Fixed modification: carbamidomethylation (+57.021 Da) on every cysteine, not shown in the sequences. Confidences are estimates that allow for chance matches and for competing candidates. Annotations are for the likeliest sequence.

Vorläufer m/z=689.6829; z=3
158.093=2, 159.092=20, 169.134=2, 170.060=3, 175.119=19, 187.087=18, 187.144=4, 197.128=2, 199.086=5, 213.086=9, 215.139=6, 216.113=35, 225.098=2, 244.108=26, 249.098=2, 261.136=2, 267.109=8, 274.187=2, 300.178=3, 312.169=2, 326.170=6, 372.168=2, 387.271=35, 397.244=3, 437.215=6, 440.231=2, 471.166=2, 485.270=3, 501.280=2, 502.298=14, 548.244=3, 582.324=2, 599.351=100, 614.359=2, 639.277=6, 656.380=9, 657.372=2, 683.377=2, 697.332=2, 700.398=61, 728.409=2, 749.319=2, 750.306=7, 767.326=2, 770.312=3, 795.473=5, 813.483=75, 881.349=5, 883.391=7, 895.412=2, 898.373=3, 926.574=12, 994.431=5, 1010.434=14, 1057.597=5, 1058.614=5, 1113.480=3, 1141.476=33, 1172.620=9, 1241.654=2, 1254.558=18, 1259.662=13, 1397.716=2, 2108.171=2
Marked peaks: 158.093 [y1-NH3] | 159.092 [immonium W] | 175.119 [y1] | 187.144 [internal-LT-CO] | 197.128 [internal-LT-H2O] | 213.086 [internal-PD] | 215.139 [internal-LT] | 216.113 [a2] | 225.098 [internal-HS] | 244.108 [b2] | 249.098 [internal-EH-H2O] | 267.109 [internal-EH] | 274.187 [y2] | 300.178 [y5^2] | 326.170 [internal-PDL] | 372.168 [b3] | 387.271 [y3] | 437.215 [internal-GIEH] | 471.166 [internal-HSDM] | 485.270 [y4-NH3] | 502.298 [y4] | 582.324 [y5-NH3] | 599.351 [y5] | 683.377 [y6-NH3] | 700.398 [y6] | 795.473 [y7-H2O] | 813.483 [y7] | 895.412 [b8] | 926.574 [y8] | 1010.434 [b9] | 1057.597 [y9] | 1058.614 [y9 isotope] | 1113.480 [a10] | 1141.476 [b10] | 1241.654 [y11-H2O] | 1254.558 [b11] | 1259.662 [y11]
Candidate: GWQGIEHSDMILTPDLVR
Confidence: 0.99
Runners-up: -
Bonds covered: 13 of 17 | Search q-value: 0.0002 | Source protein: Glutamine synthetase (glnA, P94845) | Stretches of unproven order: G1-W2, G4-H7

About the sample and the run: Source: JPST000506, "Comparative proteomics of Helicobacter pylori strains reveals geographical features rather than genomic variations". Experimental condition: organism: Helicobacter pylori. Digestion was done with trypsin.